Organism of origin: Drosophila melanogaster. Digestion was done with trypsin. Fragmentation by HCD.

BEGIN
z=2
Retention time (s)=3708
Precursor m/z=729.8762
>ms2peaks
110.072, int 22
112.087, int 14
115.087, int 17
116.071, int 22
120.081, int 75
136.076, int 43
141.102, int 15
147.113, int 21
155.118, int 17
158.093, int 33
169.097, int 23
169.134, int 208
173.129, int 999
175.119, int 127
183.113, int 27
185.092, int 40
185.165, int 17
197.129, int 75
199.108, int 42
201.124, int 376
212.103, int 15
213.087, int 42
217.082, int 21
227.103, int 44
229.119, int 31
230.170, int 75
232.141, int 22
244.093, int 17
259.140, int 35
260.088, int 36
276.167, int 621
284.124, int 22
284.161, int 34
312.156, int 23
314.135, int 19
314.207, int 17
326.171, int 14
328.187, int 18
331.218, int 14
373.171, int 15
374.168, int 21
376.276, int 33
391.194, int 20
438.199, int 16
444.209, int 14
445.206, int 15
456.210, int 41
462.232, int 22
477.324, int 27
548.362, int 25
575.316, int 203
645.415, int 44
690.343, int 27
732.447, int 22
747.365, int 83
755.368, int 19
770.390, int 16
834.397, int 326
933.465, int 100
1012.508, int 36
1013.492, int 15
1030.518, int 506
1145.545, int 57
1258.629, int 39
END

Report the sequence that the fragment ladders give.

The neutral mass of the precursor (m/z 729.8762, 2+) is 1457.738 Da.

y ladder, read from the C-terminal end, beginning with water plus a proton (19.018):
y1 175.119: +156.101 = R
y2 276.167: +101.048 = T
y3 391.194: +115.027 = D
y4 462.232: +71.038 = A
y5 575.316: +113.084 = L/I
y6 690.343: +115.027 = D
y7 747.365: +57.022 = G
y8 834.397: +87.032 = S
y9 933.465: +99.068 = V
y10 1030.518: +97.053 = P
y11 1145.545: +115.027 = D
y12 1258.629: +113.084 = L/I
Delta (MH+ - last y): 200.12 = a gap (could be L/I + S, or T + V, in either order)

b series, N-terminal end first, starting from the mass of a proton (1.007):
b2 201.124: +200.117 = a gap (could be L/I + S, or T + V, in either order)
b3 314.207: +113.083 = L/I

Partial sequence: <200.117>LDPVSGDLADTR. I and L are not distinguished.

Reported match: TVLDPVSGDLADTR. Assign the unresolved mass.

- TV: calculated 200.116, observed 200.117
Whole peptide: calculated 1457.736 Da, measured 1457.738.

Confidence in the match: 99%
Peak assignments:
112.087,imm(R-NH3)
158.093,y1-NH3+
169.134,PV-CO internal
173.129,a2+
175.119,y1+
183.113,b2-H2O+
185.092,DP-CO internal
197.129,PV internal
201.124,b2+
213.087,DP internal
217.082,DT internal
229.119,LD internal
259.140,y2-NH3+
260.088,SGD internal
276.167,y2+
284.161,PVS internal
312.156,DPV internal
314.207,b3+
326.171,LDP internal
328.187,VLD internal
373.171,SGDL internal
374.168,y3-NH3+
391.194,y3+
445.206,y4-NH3+
456.210,PVSGD internal
462.232,y4+
575.316,y5+
690.343,y6+
747.365,y7+
834.397,y8+
933.465,y9+
1012.508,y10-H2O+
1013.492,y10-NH3+
1030.518,y10+
1145.545,y11+
1258.629,y12+